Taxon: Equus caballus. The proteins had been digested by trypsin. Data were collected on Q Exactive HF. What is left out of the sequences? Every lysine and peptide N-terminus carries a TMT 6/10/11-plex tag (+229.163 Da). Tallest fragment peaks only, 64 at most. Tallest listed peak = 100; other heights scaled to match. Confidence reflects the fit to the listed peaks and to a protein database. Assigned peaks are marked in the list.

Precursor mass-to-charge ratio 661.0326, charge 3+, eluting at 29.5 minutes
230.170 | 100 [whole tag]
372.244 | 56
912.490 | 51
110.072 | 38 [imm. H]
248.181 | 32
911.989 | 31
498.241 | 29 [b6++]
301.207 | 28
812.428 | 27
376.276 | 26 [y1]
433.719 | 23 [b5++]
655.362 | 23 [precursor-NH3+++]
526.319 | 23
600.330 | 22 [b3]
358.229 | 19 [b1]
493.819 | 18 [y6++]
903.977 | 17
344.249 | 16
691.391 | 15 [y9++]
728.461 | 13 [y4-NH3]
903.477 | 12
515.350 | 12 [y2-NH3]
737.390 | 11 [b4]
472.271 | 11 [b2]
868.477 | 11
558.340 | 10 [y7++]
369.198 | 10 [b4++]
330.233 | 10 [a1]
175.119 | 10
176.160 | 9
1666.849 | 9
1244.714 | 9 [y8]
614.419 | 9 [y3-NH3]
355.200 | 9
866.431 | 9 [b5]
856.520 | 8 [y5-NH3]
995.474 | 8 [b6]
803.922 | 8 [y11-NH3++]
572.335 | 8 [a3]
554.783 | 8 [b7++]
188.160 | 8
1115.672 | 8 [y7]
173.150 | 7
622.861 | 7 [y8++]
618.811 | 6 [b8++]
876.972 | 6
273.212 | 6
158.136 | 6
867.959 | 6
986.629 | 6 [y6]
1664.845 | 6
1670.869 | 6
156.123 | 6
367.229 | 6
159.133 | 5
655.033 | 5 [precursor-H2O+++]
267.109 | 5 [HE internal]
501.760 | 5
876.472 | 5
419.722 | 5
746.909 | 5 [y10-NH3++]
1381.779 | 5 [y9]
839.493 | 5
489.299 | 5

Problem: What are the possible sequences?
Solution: QNQHEELQNVRK
How sure: near certain, 99%

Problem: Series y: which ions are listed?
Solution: y1, y6, y7, y8 and y9.

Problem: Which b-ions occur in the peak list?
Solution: b1, b2, b3, b4, b5, b6, b7 and b8.

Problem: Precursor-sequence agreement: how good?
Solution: That is an error of -7.4 ppm, since the calculated m/z is 661.0375.

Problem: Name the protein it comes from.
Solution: Atlastin GTPase 2 (ATL2, A0A3Q2HEM8), residues 271 to 282.